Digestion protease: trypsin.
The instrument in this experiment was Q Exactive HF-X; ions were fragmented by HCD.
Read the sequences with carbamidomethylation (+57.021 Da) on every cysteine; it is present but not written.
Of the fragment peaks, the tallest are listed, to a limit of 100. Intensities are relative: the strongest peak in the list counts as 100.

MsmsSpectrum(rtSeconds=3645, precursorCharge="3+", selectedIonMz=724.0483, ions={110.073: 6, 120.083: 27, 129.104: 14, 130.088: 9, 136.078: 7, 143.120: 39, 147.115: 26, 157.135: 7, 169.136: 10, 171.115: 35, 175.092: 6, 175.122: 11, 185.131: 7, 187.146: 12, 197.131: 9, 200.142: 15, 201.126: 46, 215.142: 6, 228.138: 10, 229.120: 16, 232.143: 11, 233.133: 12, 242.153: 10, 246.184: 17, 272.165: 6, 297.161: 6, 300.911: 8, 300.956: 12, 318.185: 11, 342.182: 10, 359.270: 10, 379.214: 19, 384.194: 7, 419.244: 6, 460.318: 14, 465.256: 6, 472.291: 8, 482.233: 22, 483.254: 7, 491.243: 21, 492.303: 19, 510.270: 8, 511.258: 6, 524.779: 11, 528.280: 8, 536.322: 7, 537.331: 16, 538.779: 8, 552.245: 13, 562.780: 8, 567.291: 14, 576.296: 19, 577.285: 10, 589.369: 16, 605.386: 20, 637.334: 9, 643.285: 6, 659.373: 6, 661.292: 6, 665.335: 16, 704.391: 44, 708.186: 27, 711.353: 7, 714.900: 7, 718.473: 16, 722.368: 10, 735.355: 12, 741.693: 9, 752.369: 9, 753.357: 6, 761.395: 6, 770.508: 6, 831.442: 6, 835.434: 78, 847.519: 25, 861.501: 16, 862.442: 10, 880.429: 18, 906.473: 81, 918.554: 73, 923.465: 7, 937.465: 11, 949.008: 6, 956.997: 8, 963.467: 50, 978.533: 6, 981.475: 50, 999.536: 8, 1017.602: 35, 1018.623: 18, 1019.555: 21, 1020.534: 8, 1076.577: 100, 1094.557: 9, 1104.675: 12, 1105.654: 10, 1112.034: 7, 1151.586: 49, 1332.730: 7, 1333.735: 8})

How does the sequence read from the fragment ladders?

Precursor m/z = 724.0483, charge = 3+, neutral mass = 2169.123 Da.

The y ladder begins at 19.018 (water plus a proton) and is read from the C-terminus:
y1 147.115: +128.097 = K
y2 246.184: +99.069 = V
y3 359.270: +113.086 = L/I
y4 460.318: +101.048 = T
y5 589.369: +129.051 = E
y6 704.391: +115.022 = D
y7 835.434: +131.043 = M
y8 906.473: +71.039 = A
y9 1019.555: +113.082 = L/I
y10 1076.577: +57.022 = G
The gap from the last y ion to the whole peptide (MH+) is 1093.55, which corresponds to an open gap

With a proton (1.007) as the starting point, the b ladder from the N-terminus reads:
b2 229.120: +228.113 = a gap that may be D + L/I, or E + V, or M + P (this step gives no order)
b(n) 552.245: +323.125 = a gap that may be H + W (this step gives no order)
b(n) 665.335: +113.090 = L/I
b(n) 752.369: +87.034 = S
b(n) 880.429: +128.060 = Q
b(n) 981.475: +101.046 = T
b(n) 1094.557: +113.082 = L/I
b(n) 1151.586: +57.029 = G

These singly charged ions give only part of the sequence: [228.113 Da][323.125 Da]LSQTLGLAMDETLVK. Each L may be isoleucine.

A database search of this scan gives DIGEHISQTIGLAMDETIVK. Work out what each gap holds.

228.113 Da is DI, whose residues add up to 228.111.
323.125 Da is GEH, whose residues add up to 323.123.
Total: 2169.099 Da calculated, 2169.123 Da from the precursor.

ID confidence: 0.99
What each peak is: 110.073 (Imm-H); 129.104 (y1-H2O); 130.088 (y1-NH3); 147.115 (y1); 157.135 (LA-CO internal); 185.131 (LA internal); 187.146 (TI-CO internal); 197.131 (TI-H2O internal); 201.126 (a2); 215.142 (TI internal); 229.120 (b2); 242.153 (GLA internal); 246.184 (y2); 272.165 (TIG internal); 359.270 (y3); 460.318 (y4); 482.233 (b9-H2O(2+)); 491.243 (b9(2+)); 538.779 (b10-H2O(2+)); 552.245 (b5); 567.291 (b11-H2O(2+)); 576.296 (b11(2+)); 589.369 (y5); 637.334 (a6); 665.335 (b6); 704.391 (y6); 752.369 (b7); 835.434 (y7); 880.429 (b8); 906.473 (y8); 963.467 (b9-H2O); 981.475 (b9); 1019.555 (y9); 1076.577 (y10); 1094.557 (b10); 1151.586 (b11)
Probably mixed in: IGGNSVAEIIIFGR [z=2] - 171.115 (b2); 175.122 (y1); 228.138 (b3); 232.143 (y2); 342.182 (b4); 379.214 (y3); 528.280 (b6); 605.386 (y5); 718.473 (y6); 847.519 (y7); 918.554 (y8)